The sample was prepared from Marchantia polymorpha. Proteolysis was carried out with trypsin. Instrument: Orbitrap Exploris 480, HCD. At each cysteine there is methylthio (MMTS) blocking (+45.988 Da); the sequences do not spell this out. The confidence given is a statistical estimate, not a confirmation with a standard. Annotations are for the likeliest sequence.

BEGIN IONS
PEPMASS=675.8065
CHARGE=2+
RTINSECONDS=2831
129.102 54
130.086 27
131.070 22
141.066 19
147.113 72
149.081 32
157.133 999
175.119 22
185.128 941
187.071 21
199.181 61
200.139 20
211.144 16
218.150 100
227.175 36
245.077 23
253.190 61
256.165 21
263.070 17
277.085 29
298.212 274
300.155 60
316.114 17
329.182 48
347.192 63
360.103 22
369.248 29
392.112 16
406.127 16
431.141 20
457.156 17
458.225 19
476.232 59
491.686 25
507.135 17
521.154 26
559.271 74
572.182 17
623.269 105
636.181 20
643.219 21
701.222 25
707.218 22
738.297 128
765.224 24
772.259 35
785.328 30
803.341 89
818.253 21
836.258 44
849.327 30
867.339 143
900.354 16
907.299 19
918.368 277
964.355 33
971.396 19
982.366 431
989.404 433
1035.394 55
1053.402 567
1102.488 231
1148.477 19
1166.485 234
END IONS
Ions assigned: y1 +K = 147.113 | y2 +A = 218.150 | y3 +E = 347.192 | y4 +E = 476.232 | y5 +M(+15.99) = 623.269 | y6 +D = 738.297 | y7 +E = 867.339 | y8 +D = 982.366 | y8^2 = 491.686 | y9 +A = 1053.402 | y10 +L = 1166.485 | b2 +AL = 185.128 | b3 +L = 298.212 | b4 +A = 369.248 | y1-H2O = 129.102 | y1-NH3 = 130.086 | y2-H2O = 200.139 | y3-H2O = 329.182 | y4-H2O = 458.225 | y5-CH4SO = 559.271 | y7-CH4SO = 803.341 | y7-H2O = 849.327 | y8-CH4SO = 918.368 | y8-H2O = 964.355 | y9-CH4SO = 989.404 | y9-H2O = 1035.394 | y10-CH4SO = 1102.488 | y10-H2O = 1148.477 | a2 = 157.133 | internal AD = 187.071 | internal LL-CO = 199.181 | internal LL = 227.175 | internal DE = 245.077 | internal DM(+15.99) = 263.070 | internal M(+15.99)E = 277.085 | internal LAD = 300.155 | internal ADE = 316.114 | internal DED = 360.103 | internal EDM(+15.99) = 392.112 | internal M(+15.99)EE = 406.127 | internal ADED = 431.141 | internal DEDM(+15.99) = 507.135 | internal EDM(+15.99)E = 521.154
Peptide call: ALLADEDM(+15.99)EEAK
How sure: 99%
Molecular formula: C55H91N13O24S
Monoisotopic mass: 1349.6021 Da
Intensity explained: 92%
Bonds covered: 10 of 11
Observed mass: 1349.598 Da
Order taken from the database: A1-L2